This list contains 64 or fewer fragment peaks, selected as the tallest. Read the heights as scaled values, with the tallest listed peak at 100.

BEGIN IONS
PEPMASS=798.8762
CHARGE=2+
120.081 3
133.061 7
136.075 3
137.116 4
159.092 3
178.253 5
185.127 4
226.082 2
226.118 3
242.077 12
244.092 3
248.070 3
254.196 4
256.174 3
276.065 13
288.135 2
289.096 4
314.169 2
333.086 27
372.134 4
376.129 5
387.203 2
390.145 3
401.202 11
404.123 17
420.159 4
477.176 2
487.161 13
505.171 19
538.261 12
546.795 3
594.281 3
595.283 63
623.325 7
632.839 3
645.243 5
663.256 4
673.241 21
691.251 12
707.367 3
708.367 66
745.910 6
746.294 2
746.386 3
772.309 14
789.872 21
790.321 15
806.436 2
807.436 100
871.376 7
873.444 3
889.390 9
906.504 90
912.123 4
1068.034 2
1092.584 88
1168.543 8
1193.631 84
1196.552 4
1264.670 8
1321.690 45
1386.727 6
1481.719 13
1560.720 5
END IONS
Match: DC(+57.02)GATWVVLGHSER(+10.01)
Estimated confidence: 0.99
Chemical formula: C61[13C]6H103N17[15N]4O22S; Calculated monoisotopic mass: 1595.7390 Da; Protein match: Triosephosphate isomerase (TPI1, P60174); Species: Homo sapiens; Precursor neutral mass: 1595.738 Da
Marked peaks: 185.127 y1, 314.169 y2, 401.202 y3, 538.261 y4, 595.283 y5, 708.367 y6, 807.436 y7, 906.504 y8, 1092.584 y9, 546.795 y9 2+, 1193.631 y10, 1264.670 y11, 632.839 y11 2+, 1321.690 y12, 1481.719 y13, 276.065 b2, 333.086 b3, 404.123 b4, 505.171 b5, 691.251 b6, 790.321 b7, 889.390 b8, 1196.552 b11, 487.161 b5-H2O, 673.241 b6-H2O, 772.309 b7-H2O, 871.376 b8-H2O, 248.070 a2, 376.129 a4, 477.176 a5, 663.256 a6, 789.872 prec-H2O 2+, 288.135 internal TW, 289.096 internal C(+57.02)GA, 387.203 internal TWV, 390.145 internal C(+57.02)GAT, 159.092 Imm-W

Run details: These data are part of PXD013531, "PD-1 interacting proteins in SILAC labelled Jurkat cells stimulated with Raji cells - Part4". Organism: Homo sapiens. Recorded for this sample: strain: Jurkat T cells with heavy-labelled Raji B cells; material: PD-1-OST affinity-purified complexes from cell lysate; extract: Strep-Tactin affinity purification. Enzyme: trypsin. Instrument = Orbitrap Fusion Lumos. Fragment peaks have been charge-reduced to 1+ wherever their charge could be determined.